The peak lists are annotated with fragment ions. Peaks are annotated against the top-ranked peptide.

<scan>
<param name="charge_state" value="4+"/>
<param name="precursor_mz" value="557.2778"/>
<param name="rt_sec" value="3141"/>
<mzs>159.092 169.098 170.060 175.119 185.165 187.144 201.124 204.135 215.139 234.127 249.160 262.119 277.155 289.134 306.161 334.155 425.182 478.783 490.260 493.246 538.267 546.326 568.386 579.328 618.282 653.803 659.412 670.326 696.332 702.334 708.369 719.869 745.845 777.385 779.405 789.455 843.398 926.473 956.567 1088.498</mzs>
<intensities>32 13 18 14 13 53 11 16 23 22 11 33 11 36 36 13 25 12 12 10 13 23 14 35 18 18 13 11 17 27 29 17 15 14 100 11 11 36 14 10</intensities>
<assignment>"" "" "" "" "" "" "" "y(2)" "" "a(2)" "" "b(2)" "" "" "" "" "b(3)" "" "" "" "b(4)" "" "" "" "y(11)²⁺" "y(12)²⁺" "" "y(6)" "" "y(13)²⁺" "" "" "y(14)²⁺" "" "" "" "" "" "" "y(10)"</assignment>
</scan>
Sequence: FNYLVVSPAFGHSHSTFMGK
ID confidence: confident, 99%
Competing matches: nothing close
Calculated mass: 2225.0728 Da; Mass error: +4.2 ppm; Explained intensity: 24%; Bond coverage: 10 of 19; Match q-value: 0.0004; Measured neutral mass: 2225.082 Da; Peptide ends: one end was not made by the enzyme; Stretches of unproven order: F1-N2, G11-H14, S15-M18, G19-K20

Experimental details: Digestion of the proteins employed trypsin. Fragmentation by HCD.